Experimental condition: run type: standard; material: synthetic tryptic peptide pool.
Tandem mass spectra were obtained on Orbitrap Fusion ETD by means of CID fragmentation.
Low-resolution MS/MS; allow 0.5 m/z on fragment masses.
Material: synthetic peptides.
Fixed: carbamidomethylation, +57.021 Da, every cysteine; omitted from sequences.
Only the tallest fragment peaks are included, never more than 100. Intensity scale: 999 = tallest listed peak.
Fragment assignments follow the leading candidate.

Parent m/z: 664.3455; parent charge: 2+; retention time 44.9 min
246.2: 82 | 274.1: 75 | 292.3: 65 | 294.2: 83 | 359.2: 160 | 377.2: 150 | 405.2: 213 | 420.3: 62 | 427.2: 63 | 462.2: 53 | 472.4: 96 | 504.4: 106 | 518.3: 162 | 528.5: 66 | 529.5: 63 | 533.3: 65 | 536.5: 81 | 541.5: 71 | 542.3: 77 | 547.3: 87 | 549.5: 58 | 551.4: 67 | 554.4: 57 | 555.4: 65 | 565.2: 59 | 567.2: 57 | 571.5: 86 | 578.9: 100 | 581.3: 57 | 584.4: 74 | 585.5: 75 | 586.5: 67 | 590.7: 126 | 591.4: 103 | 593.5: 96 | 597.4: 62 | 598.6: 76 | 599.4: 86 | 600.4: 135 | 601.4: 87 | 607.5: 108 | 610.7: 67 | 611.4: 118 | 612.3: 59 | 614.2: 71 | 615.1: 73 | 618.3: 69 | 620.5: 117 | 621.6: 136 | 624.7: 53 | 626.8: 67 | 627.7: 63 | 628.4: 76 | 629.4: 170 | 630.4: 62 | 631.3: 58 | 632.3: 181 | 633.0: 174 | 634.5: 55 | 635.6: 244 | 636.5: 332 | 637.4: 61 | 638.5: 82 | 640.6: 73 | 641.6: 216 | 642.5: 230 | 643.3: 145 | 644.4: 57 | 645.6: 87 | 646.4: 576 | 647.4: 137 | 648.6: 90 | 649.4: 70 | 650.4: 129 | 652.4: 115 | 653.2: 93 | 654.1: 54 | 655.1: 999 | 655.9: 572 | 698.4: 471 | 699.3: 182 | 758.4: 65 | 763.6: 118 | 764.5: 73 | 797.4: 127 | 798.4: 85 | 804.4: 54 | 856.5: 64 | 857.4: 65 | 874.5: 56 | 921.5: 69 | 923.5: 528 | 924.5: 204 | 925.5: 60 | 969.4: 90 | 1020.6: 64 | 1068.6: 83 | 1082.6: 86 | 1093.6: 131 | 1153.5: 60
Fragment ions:
246.2,y_2
274.1,b_3-H2O
292.3,b_3
359.2,y_3
377.2,a_4
405.2,b_4
462.2,y_7²⁺
472.4,y_4
547.3,y_9²⁺ or b_5-H2O
565.2,b_5
655.1,p-H2O²⁺
763.6,y_6
764.5,y_6 M+1
856.5,b_7
923.5,y_7
924.5,y_7 M+1
969.4,b_8
1082.6,b_9
1093.6,y_9
1153.5,b_10
Ranking:
1. FSGICQYLLAR	99%
PTMs: only the fixed ones
Elemental formula: C60H94N16O16S
Calculated monoisotopic mass: 1326.6754 Da
Precursor mass error: +0.8 ppm
Share of listed intensity explained: 27%
Backbone bonds with an ion: 8 of 10
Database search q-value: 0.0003
Neutral mass: 1326.676 Da
Termini: one end was not made by the enzyme